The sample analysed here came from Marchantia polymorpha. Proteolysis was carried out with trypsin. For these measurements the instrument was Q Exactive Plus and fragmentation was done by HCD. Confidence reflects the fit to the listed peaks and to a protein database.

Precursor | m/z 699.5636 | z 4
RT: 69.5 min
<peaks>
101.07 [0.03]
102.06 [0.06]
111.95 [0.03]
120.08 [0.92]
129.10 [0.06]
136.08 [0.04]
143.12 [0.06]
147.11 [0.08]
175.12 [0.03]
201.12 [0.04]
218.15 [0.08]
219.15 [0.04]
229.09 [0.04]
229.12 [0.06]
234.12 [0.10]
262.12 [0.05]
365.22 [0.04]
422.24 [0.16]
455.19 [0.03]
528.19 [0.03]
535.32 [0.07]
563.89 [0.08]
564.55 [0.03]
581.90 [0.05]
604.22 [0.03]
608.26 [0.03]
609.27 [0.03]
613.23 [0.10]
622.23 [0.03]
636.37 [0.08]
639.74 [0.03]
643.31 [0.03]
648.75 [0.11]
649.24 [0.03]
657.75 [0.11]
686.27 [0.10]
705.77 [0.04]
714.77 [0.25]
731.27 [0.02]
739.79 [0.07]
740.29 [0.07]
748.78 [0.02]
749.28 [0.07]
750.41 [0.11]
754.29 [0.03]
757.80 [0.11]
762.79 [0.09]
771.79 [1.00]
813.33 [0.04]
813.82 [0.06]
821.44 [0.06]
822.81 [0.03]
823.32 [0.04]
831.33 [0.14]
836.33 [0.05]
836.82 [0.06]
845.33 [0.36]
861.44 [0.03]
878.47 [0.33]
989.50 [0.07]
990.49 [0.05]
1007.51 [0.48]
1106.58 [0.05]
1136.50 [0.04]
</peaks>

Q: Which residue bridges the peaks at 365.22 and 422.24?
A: The separation is 57.02, consistent with glycine (G) at residue mass 57.02.

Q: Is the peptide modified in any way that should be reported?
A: Yes, this peptide has oxidation on M2.

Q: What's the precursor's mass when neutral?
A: 2794.225 Da, the result of (m/z minus 1.00728) times 4.

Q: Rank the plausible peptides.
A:
1) DM(ox)DGHGTHTSSTAGGNFVEGANTLGFAK: very high, 99%

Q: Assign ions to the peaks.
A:
- 102.06: immonium E
- 120.08: immonium F
- 129.10: y1-H2O
- 147.11: y1
- 201.12: y2-NH3
- 218.15: y2
- 229.09: internal-GGN
- 229.12: internal-VE
- 234.12: internal-NF-CO
- 262.12: internal-NF
- 365.22: y3
- 422.24: y4
- 528.19: b10^2
- 535.32: y5
- 563.89: b17^3
- 613.23: b12-H2O^2
- 622.23: b12^2
- 636.37: y6
- 648.75: b13-H2O^2
- 657.75: b13^2
- 686.27: b14^2
- 705.77: b15-H2O^2
- 714.77: b15^2
- 750.41: y7
- 762.79: b16-H2O^2
- 771.79: b16^2
- 821.44: y8
- 836.33: b17-H2O^2
- 836.82: b17-NH3^2
- 845.33: b17^2
- 861.44: y9-NH3
- 878.47: y9
- 989.50: y10-H2O
- 990.49: y10-NH3
- 1007.51: y10
- 1106.58: y11

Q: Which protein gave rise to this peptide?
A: Subtilisin-like protease SBT5.3 (AXG93_1409s1070, A0A176WHY1), residues 210 to 237.

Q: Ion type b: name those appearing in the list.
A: b10, b12, b13, b14, b15, b16 and b17.